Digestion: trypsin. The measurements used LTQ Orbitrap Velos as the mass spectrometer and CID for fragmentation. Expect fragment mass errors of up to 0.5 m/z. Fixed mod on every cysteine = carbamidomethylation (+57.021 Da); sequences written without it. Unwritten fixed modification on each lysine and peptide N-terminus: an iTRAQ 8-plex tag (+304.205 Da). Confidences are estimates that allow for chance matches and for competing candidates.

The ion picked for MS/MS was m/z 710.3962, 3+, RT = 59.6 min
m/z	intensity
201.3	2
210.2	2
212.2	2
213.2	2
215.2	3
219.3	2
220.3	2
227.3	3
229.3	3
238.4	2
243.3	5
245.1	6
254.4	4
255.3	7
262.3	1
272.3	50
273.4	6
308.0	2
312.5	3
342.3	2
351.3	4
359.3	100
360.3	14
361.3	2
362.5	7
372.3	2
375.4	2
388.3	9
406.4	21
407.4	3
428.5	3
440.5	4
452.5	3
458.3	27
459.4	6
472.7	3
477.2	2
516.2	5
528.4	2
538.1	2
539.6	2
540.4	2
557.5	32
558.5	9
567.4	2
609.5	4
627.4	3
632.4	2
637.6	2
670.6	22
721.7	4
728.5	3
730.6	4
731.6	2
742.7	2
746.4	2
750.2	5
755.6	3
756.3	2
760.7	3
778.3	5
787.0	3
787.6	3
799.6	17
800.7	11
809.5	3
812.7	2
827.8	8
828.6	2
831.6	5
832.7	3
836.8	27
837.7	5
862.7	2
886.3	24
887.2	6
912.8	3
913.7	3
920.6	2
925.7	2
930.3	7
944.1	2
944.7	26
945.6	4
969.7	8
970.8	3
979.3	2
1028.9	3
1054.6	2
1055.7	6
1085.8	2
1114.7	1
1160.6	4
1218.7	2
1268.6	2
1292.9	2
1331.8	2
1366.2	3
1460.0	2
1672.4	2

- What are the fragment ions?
  272.3 y2 +PR, 359.3 y3 +S, 458.3 y4 +V, 557.5 y5 +V, 670.6 y6 +I, 799.6 y7 +E, 912.8 y8 +L, 969.7 y9 +G, 750.2 y14++, 862.7 y16++ +PQ, 406.4 b1 +T, 831.6 b5, 944.7 b6 +I, 1160.6 b8 +TD, 609.5 b9++ +G, 730.6 b11++ +LE, 787.0 b12++ +I, 836.8 b13++ +V, 886.3 b14++ +V, 255.3 y2-NH3, 342.3 y3-NH3, 920.6 b15-H2O++, 360.3 y3 isotope, 407.4 b1 isotope, 459.4 y4 isotope, 558.5 y5 isotope, 800.7 y7 isotope, 832.7 b5 isotope, 945.6 b6 isotope, 970.8 y9 isotope

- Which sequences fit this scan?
  TPQEAITDGLEIVVSPR [99%]

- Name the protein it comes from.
  E3 ubiquitin-protein ligase RING2 (Rnf2, Q4KLY4, Rattus norvegicus), residues 27 to 43.

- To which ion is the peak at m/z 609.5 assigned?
  Peak at m/z 609.5, assigned b9++: the first 9 residues (TPQEAITDG), charge 2+.

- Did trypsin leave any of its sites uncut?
  None.